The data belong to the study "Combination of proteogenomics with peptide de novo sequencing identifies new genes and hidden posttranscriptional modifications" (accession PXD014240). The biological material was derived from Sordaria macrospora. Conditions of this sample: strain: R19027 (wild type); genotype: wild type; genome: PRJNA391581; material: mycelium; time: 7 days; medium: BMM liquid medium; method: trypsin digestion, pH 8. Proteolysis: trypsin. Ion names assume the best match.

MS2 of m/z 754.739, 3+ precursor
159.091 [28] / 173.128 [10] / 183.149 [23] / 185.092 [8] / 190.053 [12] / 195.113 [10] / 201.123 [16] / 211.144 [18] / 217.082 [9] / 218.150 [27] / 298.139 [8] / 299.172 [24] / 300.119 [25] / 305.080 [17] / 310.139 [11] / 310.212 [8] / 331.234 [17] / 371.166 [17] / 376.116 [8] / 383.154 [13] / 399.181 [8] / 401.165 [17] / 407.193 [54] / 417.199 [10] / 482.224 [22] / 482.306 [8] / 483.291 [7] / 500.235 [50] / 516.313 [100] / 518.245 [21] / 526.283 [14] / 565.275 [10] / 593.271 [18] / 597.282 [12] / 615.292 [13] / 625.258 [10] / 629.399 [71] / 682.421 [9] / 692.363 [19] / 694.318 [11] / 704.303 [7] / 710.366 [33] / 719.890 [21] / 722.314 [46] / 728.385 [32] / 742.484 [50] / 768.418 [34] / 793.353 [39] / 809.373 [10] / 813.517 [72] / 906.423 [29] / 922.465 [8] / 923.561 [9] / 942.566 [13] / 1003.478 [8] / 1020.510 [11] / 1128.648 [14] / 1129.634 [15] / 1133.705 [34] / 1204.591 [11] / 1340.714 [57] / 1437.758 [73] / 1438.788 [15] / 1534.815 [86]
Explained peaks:
159.091 → W immonium
173.128 → a2+
183.149 → int PI-CO
195.113 → int PP
201.123 → b2+
211.144 → int PI
217.082 → int TD
218.150 → y2+
298.139 → b3-H2O+
299.172 → int IGQ
310.139 → int PPD
331.234 → y3+
399.181 → b4-H2O+
407.193 → int PPPD
417.199 → b4+
500.235 → b5-H2O+
516.313 → y5+
518.245 → b5+
593.271 → int PPPDW
597.282 → b6-H2O+
615.292 → b6+
625.258 → int PPDWE
629.399 → y6+
710.366 → b7-H2O+
722.314 → int PPPDWE
728.385 → b7+
742.484 → y7+
813.517 → y8+
942.566 → y9+
1128.648 → y10+
1340.714 → y12+
1437.758 → y13+
1534.815 → y14+
Leading candidate: VTDTTPIPPPDWEALIGQIAK - 99%
Molecular formula: C104H164N24O32
Theoretical neutral mass: 2261.1943 Da
Bond coverage: 15 of 20
Taxon: Sordaria macrospora
Precursor neutral mass: 2261.195 Da